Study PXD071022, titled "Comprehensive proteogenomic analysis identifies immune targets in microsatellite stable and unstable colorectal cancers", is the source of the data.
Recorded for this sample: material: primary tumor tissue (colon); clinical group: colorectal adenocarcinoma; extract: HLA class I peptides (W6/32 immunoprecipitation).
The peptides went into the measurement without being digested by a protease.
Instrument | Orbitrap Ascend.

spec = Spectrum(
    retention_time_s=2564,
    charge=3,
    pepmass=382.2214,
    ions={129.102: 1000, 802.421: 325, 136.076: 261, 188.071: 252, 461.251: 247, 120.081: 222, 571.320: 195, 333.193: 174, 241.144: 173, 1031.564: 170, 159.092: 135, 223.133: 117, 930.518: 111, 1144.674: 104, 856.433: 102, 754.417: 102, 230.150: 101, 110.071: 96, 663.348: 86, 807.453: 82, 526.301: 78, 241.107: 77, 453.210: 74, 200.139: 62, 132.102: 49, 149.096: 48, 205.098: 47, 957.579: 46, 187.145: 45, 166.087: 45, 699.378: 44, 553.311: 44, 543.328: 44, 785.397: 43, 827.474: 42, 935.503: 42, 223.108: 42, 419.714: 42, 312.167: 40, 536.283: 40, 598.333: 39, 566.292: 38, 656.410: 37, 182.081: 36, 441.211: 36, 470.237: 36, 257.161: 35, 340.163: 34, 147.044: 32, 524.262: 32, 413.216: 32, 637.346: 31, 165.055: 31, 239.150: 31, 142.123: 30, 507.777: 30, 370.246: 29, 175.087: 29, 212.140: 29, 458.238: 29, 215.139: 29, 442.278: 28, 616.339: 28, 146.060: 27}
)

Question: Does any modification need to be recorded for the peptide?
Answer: Nope.

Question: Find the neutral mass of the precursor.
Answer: The calculation (m/z − 1.00728) × 3 returns 1143.642 Da.

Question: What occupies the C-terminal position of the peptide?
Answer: W, that is, tryptophan.

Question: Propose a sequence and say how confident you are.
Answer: ITKGGNIGAKW, high, 99%

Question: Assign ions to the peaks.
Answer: immonium W at 159.092, a2 at 187.145, y1 at 205.098, b2 at 215.139, int. GAK at 257.161, y2 at 333.193, int. IGAK at 370.246, y4 at 461.251, y10-NH3++ at 507.777, a6 at 543.328, b6-H2O at 553.311, b6 at 571.320, y8-NH3 at 785.397, y8 at 802.421, y9 at 930.518, y10 at 1031.564

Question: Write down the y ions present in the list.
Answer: y1, y2, y4, y8, y9 and y10.

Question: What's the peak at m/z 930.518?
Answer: m/z 930.518: y9, the last 9 residues (KGGNIGAKW), charge 1+.

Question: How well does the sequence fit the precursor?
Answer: The error is +2.0 ppm, given a calculated m/z of 382.2206.